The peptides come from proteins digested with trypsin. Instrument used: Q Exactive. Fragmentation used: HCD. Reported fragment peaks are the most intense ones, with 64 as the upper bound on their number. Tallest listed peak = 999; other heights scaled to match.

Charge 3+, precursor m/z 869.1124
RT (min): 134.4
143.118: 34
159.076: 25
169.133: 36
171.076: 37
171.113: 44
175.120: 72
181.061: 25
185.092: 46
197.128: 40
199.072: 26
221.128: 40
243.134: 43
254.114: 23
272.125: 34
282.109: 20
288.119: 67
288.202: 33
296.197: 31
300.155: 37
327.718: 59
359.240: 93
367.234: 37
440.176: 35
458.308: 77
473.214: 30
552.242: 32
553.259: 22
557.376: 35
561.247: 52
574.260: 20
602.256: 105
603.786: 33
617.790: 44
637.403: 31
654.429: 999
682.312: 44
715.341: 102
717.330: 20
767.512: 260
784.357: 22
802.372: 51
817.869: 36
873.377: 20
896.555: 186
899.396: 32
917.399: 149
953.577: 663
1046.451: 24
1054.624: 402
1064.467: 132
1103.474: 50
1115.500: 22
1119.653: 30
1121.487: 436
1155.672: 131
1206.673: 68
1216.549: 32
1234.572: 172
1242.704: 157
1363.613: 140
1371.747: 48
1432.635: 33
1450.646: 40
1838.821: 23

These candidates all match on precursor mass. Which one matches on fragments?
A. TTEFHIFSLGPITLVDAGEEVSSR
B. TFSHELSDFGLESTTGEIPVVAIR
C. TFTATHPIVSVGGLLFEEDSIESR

The answer is B. b and y ions matched to peaks: 1 for A, 28 for B and 1 for C.

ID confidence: firm
Fragment annotation: 143.118 internal-GL-CO; 159.076 internal-TG; 169.133 internal-PV-CO; 171.113 internal-GL; 175.120 y1; 197.128 internal-PV; 221.128 a2; 243.134 internal-EL; 288.119 internal-TGE; 288.202 y2; 296.197 internal-PVV; 300.155 internal-GLE; 327.718 y6++; 359.240 y3; 367.234 internal-PVVA; 458.308 y4; 473.214 b4; 552.242 b10-H2O++; 557.376 y5; 561.247 b10++; 574.260 a5; 602.256 b5; 617.790 b11++; 637.403 y6-NH3; 654.429 y6; 682.312 b12++; 715.341 b6; 767.512 y7; 784.357 b7-H2O; 802.372 b7; 817.869 b15-H2O++; 896.555 y8; 899.396 b8-H2O; 917.399 b8; 953.577 y9; 1046.451 b9-H2O; 1054.624 y10; 1064.467 b9; 1103.474 b10-H2O; 1121.487 b10; 1155.672 y11; 1234.572 b11; 1242.704 y12; 1363.613 b12; 1371.747 y13; 1432.635 b13-H2O; 1450.646 b13; 1838.821 b17